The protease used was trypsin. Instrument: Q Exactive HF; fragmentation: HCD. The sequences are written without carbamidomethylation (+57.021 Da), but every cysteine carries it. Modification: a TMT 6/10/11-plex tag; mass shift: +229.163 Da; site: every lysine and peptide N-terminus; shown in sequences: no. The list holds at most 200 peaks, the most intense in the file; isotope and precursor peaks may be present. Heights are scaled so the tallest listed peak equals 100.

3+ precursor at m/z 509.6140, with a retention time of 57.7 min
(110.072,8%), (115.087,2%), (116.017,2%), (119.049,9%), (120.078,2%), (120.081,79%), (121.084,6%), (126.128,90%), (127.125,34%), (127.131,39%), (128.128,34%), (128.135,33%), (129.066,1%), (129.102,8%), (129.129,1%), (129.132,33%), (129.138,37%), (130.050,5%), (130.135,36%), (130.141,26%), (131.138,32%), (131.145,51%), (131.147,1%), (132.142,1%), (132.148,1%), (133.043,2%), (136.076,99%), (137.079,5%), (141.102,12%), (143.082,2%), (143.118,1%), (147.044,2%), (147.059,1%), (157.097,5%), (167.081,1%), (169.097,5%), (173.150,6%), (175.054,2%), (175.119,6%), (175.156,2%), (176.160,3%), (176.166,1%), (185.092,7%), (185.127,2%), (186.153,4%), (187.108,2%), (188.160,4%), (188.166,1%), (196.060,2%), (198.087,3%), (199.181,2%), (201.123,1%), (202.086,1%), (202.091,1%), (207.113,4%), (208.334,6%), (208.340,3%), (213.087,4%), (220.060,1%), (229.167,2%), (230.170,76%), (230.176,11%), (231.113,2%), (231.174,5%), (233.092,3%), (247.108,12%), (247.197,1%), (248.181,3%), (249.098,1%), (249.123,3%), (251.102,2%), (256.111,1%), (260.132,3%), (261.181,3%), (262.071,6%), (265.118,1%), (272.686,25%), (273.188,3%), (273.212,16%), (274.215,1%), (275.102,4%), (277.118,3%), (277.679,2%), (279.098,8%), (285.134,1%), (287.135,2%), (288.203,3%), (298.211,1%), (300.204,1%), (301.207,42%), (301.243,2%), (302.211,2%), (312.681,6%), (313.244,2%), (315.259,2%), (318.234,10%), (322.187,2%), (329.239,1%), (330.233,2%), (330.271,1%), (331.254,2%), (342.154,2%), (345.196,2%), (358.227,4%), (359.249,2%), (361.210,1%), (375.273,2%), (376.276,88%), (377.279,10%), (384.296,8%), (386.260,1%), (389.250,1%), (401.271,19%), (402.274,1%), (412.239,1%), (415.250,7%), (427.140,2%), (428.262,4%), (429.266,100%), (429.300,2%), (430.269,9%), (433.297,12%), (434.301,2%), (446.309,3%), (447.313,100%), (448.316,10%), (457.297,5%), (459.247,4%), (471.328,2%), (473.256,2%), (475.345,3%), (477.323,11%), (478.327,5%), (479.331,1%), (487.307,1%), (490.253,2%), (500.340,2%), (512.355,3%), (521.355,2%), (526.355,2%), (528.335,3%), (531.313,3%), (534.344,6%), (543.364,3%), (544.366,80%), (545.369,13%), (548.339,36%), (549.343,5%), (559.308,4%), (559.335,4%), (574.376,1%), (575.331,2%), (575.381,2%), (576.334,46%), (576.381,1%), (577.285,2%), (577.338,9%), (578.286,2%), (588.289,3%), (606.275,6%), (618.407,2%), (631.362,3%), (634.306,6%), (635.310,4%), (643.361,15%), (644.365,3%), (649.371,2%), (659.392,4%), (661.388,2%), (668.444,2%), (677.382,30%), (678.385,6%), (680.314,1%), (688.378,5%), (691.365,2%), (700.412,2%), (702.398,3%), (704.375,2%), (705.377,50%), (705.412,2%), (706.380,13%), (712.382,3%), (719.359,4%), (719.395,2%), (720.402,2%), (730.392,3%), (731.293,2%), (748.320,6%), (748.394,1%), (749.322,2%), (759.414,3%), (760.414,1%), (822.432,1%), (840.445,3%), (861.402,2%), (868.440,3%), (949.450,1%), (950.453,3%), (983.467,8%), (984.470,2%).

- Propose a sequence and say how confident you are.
  AQFEYDPAK [99%]

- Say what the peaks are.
  * 376.276 = y(1)
* 447.313 = y(2)
* 544.366 = y(3)
* 272.686 = y(3)²⁺
* 659.392 = y(4)
* 301.207 = b(1)
* 429.266 = b(2)
* 576.334 = b(3)
* 705.377 = b(4)
* 868.440 = b(5)
* 983.467 = b(6)
* 359.249 = y(1)-NH3
* 429.300 = y(2)-H2O
* 526.355 = y(3)-H2O
* 412.239 = b(2)-NH3
* 559.308 = b(3)-NH3
* 273.212 = a(1)
* 401.271 = a(2)
* 548.339 = a(3)
* 677.382 = a(4)
* 840.445 = a(5)
* 141.102 = internal PA-CO
* 169.097 = internal PA
* 185.092 = internal DP-CO
* 213.087 = internal DP
* 249.123 = internal FE-CO
* 251.102 = internal YD-CO
* 277.118 = internal FE
* 279.098 = internal YD
* 120.081 = immonium F
* 136.076 = immonium Y
* 230.170 = cleaved tag
* 126.128 = reporter
* 127.125 = reporter
* 127.131 = reporter
* 128.128 = reporter
* 128.135 = reporter
* 129.129 = reporter
* 129.132 = reporter
* 129.138 = reporter
* 130.135 = reporter
* 130.141 = reporter
* 131.138 = reporter
* 131.145 = reporter
* 131.147 = reporter
* 121.084 = immonium F isotope
* 132.142 = reporter isotope
* 132.148 = reporter isotope
* 137.079 = immonium Y isotope
* 231.174 = cleaved tag isotope
* 273.188 = y(3)²⁺ isotope
* 274.215 = a(1) isotope
* 302.211 = b(1) isotope
* 377.279 = y(1) isotope
* 402.274 = a(2) isotope
* 430.269 = b(2) isotope
* 448.316 = y(2) isotope
* 545.369 = y(3) isotope
* 549.343 = a(3) isotope
* 577.338 = b(3) isotope
* 678.385 = a(4) isotope
* 706.380 = b(4) isotope
* 984.470 = b(6) isotope

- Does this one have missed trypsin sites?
  Count: 0.

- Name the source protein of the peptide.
  Peripheral plasma membrane protein CASK (CASK, O14936), residues 619 to 627.

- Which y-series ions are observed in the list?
  y1, y2, y3 and y4.

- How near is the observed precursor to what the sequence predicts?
  The mass error is +1.3 ppm, as the calculated m/z is 509.6134.